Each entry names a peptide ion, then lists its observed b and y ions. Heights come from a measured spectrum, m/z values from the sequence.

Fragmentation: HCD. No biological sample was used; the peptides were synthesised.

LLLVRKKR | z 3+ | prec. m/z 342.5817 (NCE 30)
175.119	150	y1
227.175	70	b2
343.743	100	y5++
400.285	999	y6++
431.309	40	y3
456.827	999	y7++

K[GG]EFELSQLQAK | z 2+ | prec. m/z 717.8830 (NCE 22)
147.113	110	y1
218.150	180	y2
346.208	160	y3
372.188	589	b2
459.293	160	y4
519.256	220	b3
587.351	100	y5
644.830	70	b10++
648.299	220	b4
674.383	460	y6
761.383	330	b5
787.467	320	y7
848.415	110	b6
916.510	340	y8
976.473	80	b7
1063.578	999	y9
1089.557	170	b8
1192.621	160	y10
1217.616	150	b9
1288.653	70	b10

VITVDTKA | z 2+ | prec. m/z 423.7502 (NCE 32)
213.160	420	b2
218.150	559	y2
319.198	669	y3
434.225	539	y4
533.293	290	y5
634.341	999	y6
747.425	120	y7

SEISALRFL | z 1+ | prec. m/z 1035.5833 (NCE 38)
217.082	999	b2
279.170	170	y2
330.166	500	b3
417.198	300	b4
435.271	160	y3
488.235	320	b5
548.355	80	y4
601.319	110	b6
706.425	240	y6
757.420	470	b7
819.509	490	y7
904.489	150	b8

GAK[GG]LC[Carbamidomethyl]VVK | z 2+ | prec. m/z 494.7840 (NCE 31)
129.066	130	b2
147.113	460	y1
246.181	290	y2
322.663	20	b5++
345.250	130	y3
371.204	410	b3
372.197	60	b6++
430.755	320	y6++
466.273	410	y7++
484.288	100	b4
505.280	480	y4
618.364	999	y5
644.318	80	b5
743.387	120	b6
842.455	70	b7
860.502	300	y6
931.539	10	y7

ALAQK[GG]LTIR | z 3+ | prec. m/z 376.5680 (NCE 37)
175.119	569	y1
185.128	380	b2
256.166	40	b3
288.203	250	y2
384.224	10	b4
389.251	999	y3
502.335	919	y4
744.473	310	y5
872.531	50	y6
943.568	20	y7

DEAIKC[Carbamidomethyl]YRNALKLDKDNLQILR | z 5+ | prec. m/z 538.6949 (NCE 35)
175.119	500	y1
201.147	50	y3++
245.077	779	b2
265.176	20	y4++
288.203	559	y2
316.114	430	b3
321.719	30	y5++
359.165	20	b6++
401.287	999	y3
429.198	40	b4
452.605	20	y11+++
500.301	90	y8++
525.949	40	b13+++
529.346	569	y4
557.293	10	b5
557.814	140	y9++
575.769	30	b9++
611.288	90	b10++
614.356	100	y10++
645.332	70	b16+++
658.381	30	y16+++
667.830	60	b11++
678.404	40	y11++
683.346	100	b17+++
711.725	120	y17+++
721.041	90	b18+++
731.877	50	b12++
754.423	130	y18+++
756.473	40	y6
788.419	20	b13++
845.933	20	b14++
871.500	50	y7

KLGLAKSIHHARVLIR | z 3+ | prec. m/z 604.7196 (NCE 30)
175.119	150	y1
242.186	50	b2
299.208	20	b3
412.292	30	b4
432.780	20	y7++
483.329	30	b5
501.309	30	y8++
543.333	10	b10++
557.851	20	y9++
601.367	240	y10++
611.424	30	b6
656.902	20	b12++
665.415	260	y11++
700.933	410	y12++
757.476	110	y13++
762.978	20	b14++
785.986	999	y14++
819.520	30	b15++
842.528	500	y15++

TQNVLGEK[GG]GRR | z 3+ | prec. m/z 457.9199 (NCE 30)
175.119	30	y1
230.114	120	b2
315.693	20	y4++
344.156	30	b3
408.725	130	y6++
465.267	260	y7++
514.802	180	y8++
571.823	999	y9++
635.852	100	y10++
759.422	30	y5

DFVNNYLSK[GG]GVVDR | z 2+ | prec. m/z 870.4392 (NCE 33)
175.119	370	y1
263.103	869	b2
290.146	200	y2
362.171	160	b3
389.214	270	y3
437.741	10	y7++
476.214	60	b4
488.283	80	y4
494.283	20	y8++
545.304	629	y5
575.814	20	y9++
590.257	90	b5
632.836	30	y10++
689.857	40	y11++
739.392	20	y12++
753.320	130	b6
787.442	270	y6
866.404	10	b7
874.474	999	y7
987.558	909	y8
1150.621	490	y9
1195.574	10	b9
1264.664	390	y10
1378.707	500	y11
1477.776	70	y12

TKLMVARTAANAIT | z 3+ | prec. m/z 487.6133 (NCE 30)
120.066	629	y1
230.150	250	b2
233.150	60	y2
343.234	100	b3
474.274	50	b4
486.787	70	b9++
522.305	220	b10++
573.343	40	b5
579.327	999	b11++
614.845	849	b12++
671.387	40	b13++
972.566	40	b9
1043.603	30	b10
1157.646	30	b11
1228.683	90	b12

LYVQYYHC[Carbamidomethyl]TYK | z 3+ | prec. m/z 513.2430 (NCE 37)
147.113	839	y1
277.155	400	b2
310.176	609	y2
354.660	170	y5++
411.224	260	y3
436.192	110	y6++
517.724	110	y7++
571.254	999	y4
581.753	70	y8++
631.287	80	y9++
708.313	869	y5
871.377	679	y6
1034.440	789	y7
1162.499	230	y8

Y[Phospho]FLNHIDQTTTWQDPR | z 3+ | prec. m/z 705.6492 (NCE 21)
175.119	30	y1
272.172	999	y2
351.172	110	y5++
387.199	150	y3
391.105	40	b2
401.696	110	y6++
452.220	70	y7++
492.205	40	b7++
515.257	320	y4
556.234	210	b8++
566.773	20	y9++
606.758	340	b9++
657.282	70	b10++
701.337	699	y5
802.384	649	y6
806.379	80	y13++
862.921	100	y14++
864.875	30	b13++
868.375	30	b6
903.432	350	y7
922.388	110	b14++
983.402	150	b7
1004.480	140	y8
1111.461	160	b8
1212.509	90	b9
1313.556	30	b10